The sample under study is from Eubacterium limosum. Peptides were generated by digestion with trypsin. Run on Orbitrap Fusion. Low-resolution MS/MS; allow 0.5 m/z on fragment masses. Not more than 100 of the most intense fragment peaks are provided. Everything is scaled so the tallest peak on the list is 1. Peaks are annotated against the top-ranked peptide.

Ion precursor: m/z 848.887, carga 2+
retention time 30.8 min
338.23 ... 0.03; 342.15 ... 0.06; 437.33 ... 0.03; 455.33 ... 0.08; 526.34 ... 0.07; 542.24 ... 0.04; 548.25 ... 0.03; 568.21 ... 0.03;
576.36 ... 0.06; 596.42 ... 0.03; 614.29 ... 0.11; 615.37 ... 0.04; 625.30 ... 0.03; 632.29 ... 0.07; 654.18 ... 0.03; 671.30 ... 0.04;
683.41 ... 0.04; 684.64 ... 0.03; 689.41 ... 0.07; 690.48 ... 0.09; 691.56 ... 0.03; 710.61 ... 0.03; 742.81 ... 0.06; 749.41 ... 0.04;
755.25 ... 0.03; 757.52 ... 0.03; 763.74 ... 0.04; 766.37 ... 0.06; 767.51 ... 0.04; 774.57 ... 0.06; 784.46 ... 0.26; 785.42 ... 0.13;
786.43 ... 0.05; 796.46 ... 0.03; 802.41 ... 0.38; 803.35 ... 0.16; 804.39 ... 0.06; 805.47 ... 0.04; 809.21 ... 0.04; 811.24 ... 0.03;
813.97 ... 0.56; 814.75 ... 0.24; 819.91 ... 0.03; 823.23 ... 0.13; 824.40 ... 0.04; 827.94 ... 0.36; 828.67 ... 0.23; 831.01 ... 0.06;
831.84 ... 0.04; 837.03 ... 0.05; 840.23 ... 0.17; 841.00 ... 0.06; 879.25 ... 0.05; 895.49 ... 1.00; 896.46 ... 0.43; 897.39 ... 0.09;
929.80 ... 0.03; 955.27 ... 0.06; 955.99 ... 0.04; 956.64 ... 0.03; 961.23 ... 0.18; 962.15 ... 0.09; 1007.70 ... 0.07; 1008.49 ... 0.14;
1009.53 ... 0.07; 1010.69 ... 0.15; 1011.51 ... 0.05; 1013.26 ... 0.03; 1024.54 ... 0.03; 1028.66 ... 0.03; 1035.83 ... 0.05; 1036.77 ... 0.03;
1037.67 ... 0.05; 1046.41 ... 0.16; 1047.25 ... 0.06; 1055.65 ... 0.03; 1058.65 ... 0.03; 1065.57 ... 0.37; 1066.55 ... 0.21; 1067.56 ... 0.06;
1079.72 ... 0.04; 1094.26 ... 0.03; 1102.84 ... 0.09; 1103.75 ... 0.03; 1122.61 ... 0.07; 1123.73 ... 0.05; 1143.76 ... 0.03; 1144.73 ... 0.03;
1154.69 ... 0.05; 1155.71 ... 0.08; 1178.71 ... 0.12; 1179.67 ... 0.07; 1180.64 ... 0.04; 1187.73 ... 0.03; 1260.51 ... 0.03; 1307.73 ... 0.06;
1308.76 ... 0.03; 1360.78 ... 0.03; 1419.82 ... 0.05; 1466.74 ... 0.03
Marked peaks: y2 at 338.23 | y3 at 437.33 | y5 at 683.41 | y7 at 895.49 | y8 at 1008.49 | y9 at 1065.57 | y10 at 1178.71 | y11 at 1307.73 | b6 at 632.29 | b7 at 689.41 | b8 at 802.41 | b12 at 1260.51 | b6-H2O at 614.29 | b7-H2O at 671.30 | b8-H2O at 784.46 | precursor-H2O++ at 840.23 | b6-H2O isotope at 615.37 | b8-H2O isotope at 785.42 | b8 isotope at 803.35 | y7 isotope at 896.46 | y8 isotope at 1009.53 | y9 isotope at 1066.55 | y10 isotope at 1179.67 | y11 isotope at 1308.76
Rank 1: AC(cam)GTELGLPDDMVYR [high, 99%]
Monoisotopic mass: 1695.7596 Da
Matched intensity: 44%
Bond coverage: 8 of 14
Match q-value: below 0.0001
Measured neutral mass: 1695.759 Da
Stretches of unproven order: A1-T4, P9-D10, D11-M12, Y14-R15